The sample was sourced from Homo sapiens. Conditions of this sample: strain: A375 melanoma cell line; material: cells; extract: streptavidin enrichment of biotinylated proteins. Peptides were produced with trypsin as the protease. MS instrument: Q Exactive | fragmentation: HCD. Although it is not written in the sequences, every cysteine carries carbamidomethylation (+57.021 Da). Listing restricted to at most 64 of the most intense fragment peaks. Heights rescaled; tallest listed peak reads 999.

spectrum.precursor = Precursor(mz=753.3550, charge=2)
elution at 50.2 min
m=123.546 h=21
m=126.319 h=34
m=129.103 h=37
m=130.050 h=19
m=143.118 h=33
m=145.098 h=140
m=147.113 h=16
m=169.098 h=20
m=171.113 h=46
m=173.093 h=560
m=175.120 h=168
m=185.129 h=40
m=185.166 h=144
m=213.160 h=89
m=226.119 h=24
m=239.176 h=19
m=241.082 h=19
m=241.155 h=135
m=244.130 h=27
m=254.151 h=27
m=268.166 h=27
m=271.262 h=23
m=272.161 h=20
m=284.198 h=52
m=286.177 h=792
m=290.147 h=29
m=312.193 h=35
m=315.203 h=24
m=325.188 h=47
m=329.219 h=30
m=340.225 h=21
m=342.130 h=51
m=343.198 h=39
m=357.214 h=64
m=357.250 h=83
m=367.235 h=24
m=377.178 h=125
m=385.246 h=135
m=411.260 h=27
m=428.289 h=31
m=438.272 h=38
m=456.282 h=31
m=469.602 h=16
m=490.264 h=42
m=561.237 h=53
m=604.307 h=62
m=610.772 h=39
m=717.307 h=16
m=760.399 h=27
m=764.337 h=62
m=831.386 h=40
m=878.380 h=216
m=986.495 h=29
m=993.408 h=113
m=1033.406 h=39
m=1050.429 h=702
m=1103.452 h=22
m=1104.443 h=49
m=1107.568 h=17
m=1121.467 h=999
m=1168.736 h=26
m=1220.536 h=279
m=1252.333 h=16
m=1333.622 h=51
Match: TALVAGDNCNLSDR
Assignment confidence: confident
Formula: C59H100N20O24S | Error: +1.0 ppm | Bonds covered: 12 of 13 | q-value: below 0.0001 | Protein match: Ubiquitin carboxyl-terminal hydrolase 42 (USP42, Q9H9J4) | Residues: 1137-1150 | Organism: Homo sapiens
Marked peaks: 143.12: internal-VA-CO, 145.10: a2, 171.11: internal-VA, 173.09: b2, 175.12: y1, 185.13: internal-AL, 185.17: internal-LV-CO, 213.16: internal-LV, 268.17: b3-H2O, 284.20: internal-ALV, 286.18: b3, 290.15: y2, 357.25: a4, 367.24: b4-H2O, 377.18: y3, 385.25: b4, 428.29: a5, 438.27: b5-H2O, 456.28: b5, 490.26: y4, 561.24: y10(2+), 604.31: y5, 610.77: y11(2+), 764.34: y6, 878.38: y7, 993.41: y8, 1033.41: y9-NH3, 1050.43: y9, 1103.45: y10-H2O, 1104.44: y10-NH3, 1121.47: y10, 1220.54: y11, 1333.62: y12